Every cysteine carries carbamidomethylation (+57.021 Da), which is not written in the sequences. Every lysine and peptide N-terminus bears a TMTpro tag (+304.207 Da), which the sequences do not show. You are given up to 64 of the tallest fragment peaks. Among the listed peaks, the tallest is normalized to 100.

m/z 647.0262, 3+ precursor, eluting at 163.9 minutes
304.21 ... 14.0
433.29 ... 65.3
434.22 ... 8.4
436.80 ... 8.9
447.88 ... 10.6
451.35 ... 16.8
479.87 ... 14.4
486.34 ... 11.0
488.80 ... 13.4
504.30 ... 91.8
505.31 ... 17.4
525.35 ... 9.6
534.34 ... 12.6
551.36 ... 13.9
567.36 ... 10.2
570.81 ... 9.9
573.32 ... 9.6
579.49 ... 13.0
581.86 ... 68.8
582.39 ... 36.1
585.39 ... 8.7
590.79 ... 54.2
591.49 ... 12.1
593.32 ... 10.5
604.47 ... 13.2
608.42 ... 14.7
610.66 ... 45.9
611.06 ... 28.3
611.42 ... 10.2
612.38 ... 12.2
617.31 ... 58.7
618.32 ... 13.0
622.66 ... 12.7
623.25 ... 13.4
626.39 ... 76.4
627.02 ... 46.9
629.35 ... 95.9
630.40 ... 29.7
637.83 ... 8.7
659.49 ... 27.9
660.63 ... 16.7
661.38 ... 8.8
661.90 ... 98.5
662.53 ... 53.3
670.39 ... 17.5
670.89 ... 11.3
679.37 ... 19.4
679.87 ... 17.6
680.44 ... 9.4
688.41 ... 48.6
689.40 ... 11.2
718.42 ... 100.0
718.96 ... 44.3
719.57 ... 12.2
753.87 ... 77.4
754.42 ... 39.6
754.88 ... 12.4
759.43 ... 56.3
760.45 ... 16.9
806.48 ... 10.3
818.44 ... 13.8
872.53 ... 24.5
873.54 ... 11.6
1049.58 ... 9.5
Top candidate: QLIFCTLAALAEER (very strong)
Monoisotopic mass: 1938.0569 Da
Precursor mass error: -0.1 ppm
Intensity explained: 56%
Bond coverage: 8 of 13
Protein: tRNA (guanine(27)-N(2))-dimethyltransferase (TRMT1L, Q7Z2T5)
Protein positions: 261-274
Organism: Homo sapiens
Peak identities:
ion	m/z
y2	304.21
y3 or b1	433.29
y8++	436.80
y4	504.30
y4 M+1	505.31
y10++	567.36
b7-H2O++	581.86
b7++	590.79
y5	617.31
y5 M+1	618.32
b8++	626.39
b3	659.49
b9++	661.90
y6-H2O	670.39
y6	688.41
y6 M+1	689.40
b10++	718.42
y13++ or b11++	753.87
y7	759.43
y7 M+1	760.45
b4	806.48
b12++	818.44
y8	872.53
y8 M+1	873.54
b6-H2O	1049.58

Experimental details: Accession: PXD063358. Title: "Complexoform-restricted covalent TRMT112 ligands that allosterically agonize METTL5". Sample species: Homo sapiens. The sample: strain: Ramos; material: cells; extract: streptavidin enrichment of probe-labelled proteins (protein-directed ABPP); method: TMT multiplex, MS3, Orbitrap; multiplexed conditions: DMSO or competitors FWG-1A, FWG-1B, FWG-2A, FWG-2B (50 µM, 3 h) followed by alkyne probes FWG-3A, FWG-3B, FWG-4A, FWG-4B (10 µM, 1 h); fraction: 01. The digesting enzyme was trypsin. Frag. method: CID. Fragment masses are of low resolution, good to about 0.5 m/z.